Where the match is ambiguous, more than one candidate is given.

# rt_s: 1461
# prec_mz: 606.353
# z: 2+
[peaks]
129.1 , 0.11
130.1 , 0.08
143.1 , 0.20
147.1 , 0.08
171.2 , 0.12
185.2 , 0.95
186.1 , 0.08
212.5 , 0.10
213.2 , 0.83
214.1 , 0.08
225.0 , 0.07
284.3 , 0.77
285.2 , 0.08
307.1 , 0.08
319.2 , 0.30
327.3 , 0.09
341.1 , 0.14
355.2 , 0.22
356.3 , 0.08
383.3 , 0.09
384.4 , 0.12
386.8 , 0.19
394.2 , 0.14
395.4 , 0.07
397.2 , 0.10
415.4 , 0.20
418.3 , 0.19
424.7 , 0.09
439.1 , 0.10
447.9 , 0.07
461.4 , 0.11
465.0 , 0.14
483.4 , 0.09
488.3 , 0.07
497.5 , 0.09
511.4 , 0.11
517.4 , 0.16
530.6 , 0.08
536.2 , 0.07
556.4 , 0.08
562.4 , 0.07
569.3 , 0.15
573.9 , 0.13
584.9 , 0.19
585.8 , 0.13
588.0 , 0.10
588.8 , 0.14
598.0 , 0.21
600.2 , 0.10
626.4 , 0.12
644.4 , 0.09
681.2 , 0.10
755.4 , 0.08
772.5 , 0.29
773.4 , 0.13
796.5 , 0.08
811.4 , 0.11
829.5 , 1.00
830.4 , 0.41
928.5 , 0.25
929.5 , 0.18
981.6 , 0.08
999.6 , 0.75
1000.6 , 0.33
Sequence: IVAVGPGTVVDGK [very strong, 99%]
Modifications: none | Formula: C54H94N14O17 | Intensity explained: 64% | From protein: Co-chaperonin GroES (groES, B8I5V9) | Residues: 40-52 | Precursor neutral mass: 1210.691 Da | Order not fixed by the main ion series: I1-V2, P6-T8, D11-G12
Labelled peaks:
ion	m/z
y1-H2O	129.1
y1	147.1
a2	185.2
b2	213.2
b3	284.3
y3	319.2
a4	355.2
b4	383.3
y8 2+	386.8
y9 2+	415.4
y4	418.3
y10 2+	465.0
y5	517.4
y8-NH3	755.4
y8	772.5
y8 isotope	773.4
y9	829.5
y9 isotope	830.4
y10	928.5
y10 isotope	929.5
y11-H2O	981.6
y11	999.6
y11 isotope	1000.6

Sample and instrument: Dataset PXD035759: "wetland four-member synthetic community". Sample details: organism: Ruminiclostridium cellulolyticum + Desulfovibrio vulgaris + Methanospirillum hungatei + Methanosaeta concilii; strain: H10 + Hildenborough + JF-1 + GP6; material: cells (quad-culture cell pellet); medium: modified VM medium with 10 g/L cellulose. Digestion of the proteins employed trypsin. Spectra were recorded on LTQ Orbitrap Elite using HCD fragmentation. Fragment masses are of low resolution, good to about 0.5 m/z.